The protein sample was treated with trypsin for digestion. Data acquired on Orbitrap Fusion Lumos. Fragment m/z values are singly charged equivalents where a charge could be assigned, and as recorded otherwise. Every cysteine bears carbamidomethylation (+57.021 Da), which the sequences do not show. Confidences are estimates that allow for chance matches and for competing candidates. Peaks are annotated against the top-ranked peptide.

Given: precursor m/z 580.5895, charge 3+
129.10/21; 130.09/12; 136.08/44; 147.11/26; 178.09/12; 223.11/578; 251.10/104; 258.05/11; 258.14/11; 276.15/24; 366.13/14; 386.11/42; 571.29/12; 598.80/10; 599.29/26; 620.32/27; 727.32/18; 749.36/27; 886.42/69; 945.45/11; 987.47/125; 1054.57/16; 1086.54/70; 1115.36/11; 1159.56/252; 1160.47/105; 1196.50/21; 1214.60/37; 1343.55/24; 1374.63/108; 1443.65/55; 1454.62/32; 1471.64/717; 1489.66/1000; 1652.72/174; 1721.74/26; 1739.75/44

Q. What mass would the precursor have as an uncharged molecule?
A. Neutral mass = 3 × (m/z − 1.00728) = 1738.747 Da.

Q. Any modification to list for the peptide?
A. Yes, this peptide carries formylation on S3.

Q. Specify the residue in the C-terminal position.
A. K (lysine).

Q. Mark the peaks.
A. 129.10 -> y1-18, 130.09 -> y1-17, 136.08 -> Imm-Y, 147.11 -> y1, 223.11 -> a2, 251.10 -> b2, 258.14 -> y2-18, 276.15 -> y2, 366.13 -> b3, 598.80 -> y11-18^2, 599.29 -> y11-17^2, 620.32 -> y6, 749.36 -> y7, 886.42 -> y8, 987.47 -> y9, 1086.54 -> y10, 1214.60 -> y11, 1374.63 -> y12, 1471.64 -> y13-18, 1489.66 -> y13, 1652.72 -> y14, 1739.75 -> precursor

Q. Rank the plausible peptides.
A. SYS[+27.9949]CQVTHEGSTVEK 0.85 / none of these 0.15

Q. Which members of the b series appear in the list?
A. b2 and b3.

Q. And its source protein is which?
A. IgL2 (IGLC2, A0A4E9FSP6), residues 70 to 84.